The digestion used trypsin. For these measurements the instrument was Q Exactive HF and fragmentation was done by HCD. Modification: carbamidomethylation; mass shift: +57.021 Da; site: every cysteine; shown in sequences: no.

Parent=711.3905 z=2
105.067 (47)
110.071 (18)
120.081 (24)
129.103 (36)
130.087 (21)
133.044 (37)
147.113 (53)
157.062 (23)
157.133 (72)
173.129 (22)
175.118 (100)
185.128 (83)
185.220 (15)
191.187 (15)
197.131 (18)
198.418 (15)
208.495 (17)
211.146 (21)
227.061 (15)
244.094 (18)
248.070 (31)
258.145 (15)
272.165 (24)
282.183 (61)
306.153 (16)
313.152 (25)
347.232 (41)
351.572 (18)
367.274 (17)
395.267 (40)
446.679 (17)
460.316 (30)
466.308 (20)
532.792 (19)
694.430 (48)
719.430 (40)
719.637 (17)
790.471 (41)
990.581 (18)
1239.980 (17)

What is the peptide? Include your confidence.
- LASCSLAGTTLTVK | firm, 99%

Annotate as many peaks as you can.
129.103 is y1-H2O, 130.087 is y1-NH3, 133.044 is immonium C(cam), 147.113 is y1, 157.133 is a2, 185.128 is b2, 272.165 is b3, 347.232 is y3, 460.316 is y4, 719.430 is y7, 790.471 is y8, 990.581 is y10

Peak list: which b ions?
b2 and b3.

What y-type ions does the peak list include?
y1, y3, y4, y7, y8 and y10.

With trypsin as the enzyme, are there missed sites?
No site was missed.

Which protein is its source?
Uncharacterized protein (CHLRE_09g392867v5, A0A2K3DCH9), residues 1196 to 1209; the same sequence is also encoded elsewhere (other genes: 1).